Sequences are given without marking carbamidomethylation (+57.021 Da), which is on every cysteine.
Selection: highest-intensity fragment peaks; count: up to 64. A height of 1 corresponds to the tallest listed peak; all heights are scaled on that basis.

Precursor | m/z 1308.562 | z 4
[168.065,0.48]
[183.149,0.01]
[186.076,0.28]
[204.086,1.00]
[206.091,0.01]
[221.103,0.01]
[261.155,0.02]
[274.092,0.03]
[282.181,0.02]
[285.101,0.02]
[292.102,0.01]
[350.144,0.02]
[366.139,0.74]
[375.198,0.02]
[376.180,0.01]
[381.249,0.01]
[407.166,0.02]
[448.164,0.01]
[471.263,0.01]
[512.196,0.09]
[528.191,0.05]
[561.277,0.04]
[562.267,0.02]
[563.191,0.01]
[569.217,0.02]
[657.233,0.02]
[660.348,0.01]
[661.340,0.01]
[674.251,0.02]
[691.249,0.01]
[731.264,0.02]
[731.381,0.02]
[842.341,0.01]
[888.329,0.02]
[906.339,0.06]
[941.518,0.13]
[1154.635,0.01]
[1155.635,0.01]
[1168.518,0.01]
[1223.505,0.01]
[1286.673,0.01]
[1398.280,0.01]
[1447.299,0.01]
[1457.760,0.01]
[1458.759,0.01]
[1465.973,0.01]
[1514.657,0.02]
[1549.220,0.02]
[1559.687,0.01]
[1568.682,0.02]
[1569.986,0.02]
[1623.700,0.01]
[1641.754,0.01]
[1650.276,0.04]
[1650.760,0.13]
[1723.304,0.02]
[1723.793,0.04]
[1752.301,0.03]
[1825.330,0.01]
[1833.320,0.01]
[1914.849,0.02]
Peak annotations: no assignments
Best candidate: no confident match
Neutral mass: 5230.219 Da

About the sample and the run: Proteins were digested with trypsin. The technique used to fragment the peptides was HCD.